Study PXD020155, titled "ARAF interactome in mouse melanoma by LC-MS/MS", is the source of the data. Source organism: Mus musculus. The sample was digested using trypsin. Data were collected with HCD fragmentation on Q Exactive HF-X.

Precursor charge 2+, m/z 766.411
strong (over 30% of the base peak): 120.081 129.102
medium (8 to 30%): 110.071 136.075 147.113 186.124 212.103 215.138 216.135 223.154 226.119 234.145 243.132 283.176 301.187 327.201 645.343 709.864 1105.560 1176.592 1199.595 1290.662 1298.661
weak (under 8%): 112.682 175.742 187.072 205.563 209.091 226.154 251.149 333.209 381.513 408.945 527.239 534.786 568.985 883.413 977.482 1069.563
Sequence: LELAQELRDMVSK - 0.99
Chemical formula: C65H114N18O22S | Calculated mass: 1530.8076 Da | Bond coverage: 9 of 12 | Protein match: Cullin-7 (Cul7, Q8VE73) | Taxon: Mus musculus | Measured neutral mass: 1530.807 Da
Ions assigned:
y1-H2O: 129.102
y1: 147.113
a2: 215.138
y2-H2O: 216.135
y2: 234.145
b2: 243.132
y3: 333.209
b9 2+: 534.786
y11 2+: 645.343
y12 2+: 709.864
y8: 977.482
y9: 1105.560
y10: 1176.592
b10: 1199.595
b11: 1298.661